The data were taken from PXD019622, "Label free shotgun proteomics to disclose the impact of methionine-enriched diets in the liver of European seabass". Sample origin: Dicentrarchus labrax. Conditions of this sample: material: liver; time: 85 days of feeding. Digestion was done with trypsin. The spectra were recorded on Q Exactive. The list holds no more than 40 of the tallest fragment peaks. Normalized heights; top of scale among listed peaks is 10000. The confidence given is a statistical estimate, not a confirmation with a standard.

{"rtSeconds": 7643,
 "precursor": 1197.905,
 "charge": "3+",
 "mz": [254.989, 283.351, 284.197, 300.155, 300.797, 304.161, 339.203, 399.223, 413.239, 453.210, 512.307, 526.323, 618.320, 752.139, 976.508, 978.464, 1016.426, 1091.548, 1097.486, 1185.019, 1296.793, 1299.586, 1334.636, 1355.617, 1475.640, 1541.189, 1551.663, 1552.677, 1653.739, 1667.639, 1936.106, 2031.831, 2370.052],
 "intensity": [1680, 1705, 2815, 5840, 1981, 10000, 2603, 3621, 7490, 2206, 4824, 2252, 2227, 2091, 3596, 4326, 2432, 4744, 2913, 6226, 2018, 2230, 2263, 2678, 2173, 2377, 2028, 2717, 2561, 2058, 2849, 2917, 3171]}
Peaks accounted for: b3 = 284.20, int. VAE = 300.16, y2 = 304.16, int. LPGA = 339.20, int. VAEV = 399.22, b4 = 413.24, b5 = 512.31, y5 = 618.32, y9 = 978.46, y10 = 1091.55, y23^2 = 1185.02, y13 = 1334.64, y28-NH3^2 = 1475.64
Putative peptide: IVAEVLEQNNLPGAIC(cam)SMTC(cam)GGADIGTAMAKDER, probability 0.90
Formula: C147H247N43O53S4; Backbone bonds with an ion: 9 of 33; Protein match: Alpha-aminoadipic semialdehyde dehydrogenase (aldh7a1, A0A8P4GDB5); Protein positions: 236-269; Observed mass: 3590.693 Da; Residues the ladder does not order: I1-A3, L6-L11, P12-G21, G22-D24, G26-M29, A30-D32, E33-R34